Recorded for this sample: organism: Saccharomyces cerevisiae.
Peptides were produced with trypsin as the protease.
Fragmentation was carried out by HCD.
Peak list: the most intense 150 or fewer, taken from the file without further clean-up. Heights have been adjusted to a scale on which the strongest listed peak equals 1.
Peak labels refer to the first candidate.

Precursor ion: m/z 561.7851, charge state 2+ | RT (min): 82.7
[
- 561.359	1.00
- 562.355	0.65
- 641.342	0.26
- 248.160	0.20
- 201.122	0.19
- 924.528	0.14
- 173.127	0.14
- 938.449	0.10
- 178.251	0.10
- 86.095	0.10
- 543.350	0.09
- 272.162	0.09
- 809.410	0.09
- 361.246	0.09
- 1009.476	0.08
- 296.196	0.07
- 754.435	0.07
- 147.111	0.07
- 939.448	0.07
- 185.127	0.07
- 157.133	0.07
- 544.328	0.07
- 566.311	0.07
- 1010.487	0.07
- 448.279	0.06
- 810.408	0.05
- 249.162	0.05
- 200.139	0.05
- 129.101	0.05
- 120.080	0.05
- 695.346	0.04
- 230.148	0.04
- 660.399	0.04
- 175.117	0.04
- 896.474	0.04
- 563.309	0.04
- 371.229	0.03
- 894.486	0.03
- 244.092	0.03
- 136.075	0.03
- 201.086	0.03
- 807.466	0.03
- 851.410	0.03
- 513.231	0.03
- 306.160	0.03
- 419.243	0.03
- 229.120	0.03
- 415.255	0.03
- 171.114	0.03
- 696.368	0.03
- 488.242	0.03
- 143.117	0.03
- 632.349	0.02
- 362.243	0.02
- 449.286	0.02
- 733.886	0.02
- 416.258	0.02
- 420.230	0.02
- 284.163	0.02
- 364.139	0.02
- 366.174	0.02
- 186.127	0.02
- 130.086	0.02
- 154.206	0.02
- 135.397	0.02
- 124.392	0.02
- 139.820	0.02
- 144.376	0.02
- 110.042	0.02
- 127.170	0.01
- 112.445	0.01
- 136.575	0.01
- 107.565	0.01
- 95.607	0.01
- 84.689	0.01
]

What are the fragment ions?
imm L/I 86.095, imm F 120.080, a2 157.133, y1 175.117, b2 185.127, y2 306.160, y3 419.243, y4 566.311, y5 695.346, y6 809.410, y6 isotope 810.408, y7 938.449, y7 isotope 939.448, y8 1009.476, y8 isotope 1010.487

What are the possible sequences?
LAENEFLMR
Chance of being right: 99%

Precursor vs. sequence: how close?
Expected m/z 561.7842; deviation +1.5 ppm.

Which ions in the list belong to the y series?
y1, y2, y3, y4, y5, y6, y7 and y8.

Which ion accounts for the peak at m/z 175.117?
At m/z 175.117: y1, corresponding to the last residue (R), charge 1+.

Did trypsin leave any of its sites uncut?
There are none.